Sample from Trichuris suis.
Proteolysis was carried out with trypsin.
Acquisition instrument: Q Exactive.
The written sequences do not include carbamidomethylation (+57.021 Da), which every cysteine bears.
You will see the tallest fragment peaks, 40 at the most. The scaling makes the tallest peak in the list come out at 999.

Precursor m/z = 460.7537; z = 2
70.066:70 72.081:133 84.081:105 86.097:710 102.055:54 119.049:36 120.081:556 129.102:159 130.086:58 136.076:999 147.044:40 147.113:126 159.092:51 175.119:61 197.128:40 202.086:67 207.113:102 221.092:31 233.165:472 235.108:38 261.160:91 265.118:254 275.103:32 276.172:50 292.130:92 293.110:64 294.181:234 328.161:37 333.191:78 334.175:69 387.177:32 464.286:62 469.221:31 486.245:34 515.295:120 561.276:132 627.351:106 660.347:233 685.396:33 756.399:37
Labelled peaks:
  147.113 y(1)
  333.191 y(2)
  561.276 y(5)
  660.347 y(6)
  261.160 b(2)
  129.102 y(1)-H2O
  130.086 y(1)-NH3
  486.245 y(4)-H2O
  756.399 y(7)-NH3
  233.165 a(2)
  328.161 int. VGGN
  72.081 imm(V)
  84.081 imm(K-NH3)
  86.097 imm(L/I)
  120.081 imm(F)
  159.092 imm(W)
Leading candidate: FIVGGNWK
Probability correct: 0.99
Other possibilities: none found
Chemical formula: C45H65N11O10; Calculated mass: 919.4916 Da; Precursor mass error: +1.4 ppm; Explained intensity: 53%; Cleavages seen: 4 of 7; Organism: Trichuris suis; Neutral mass: 919.493 Da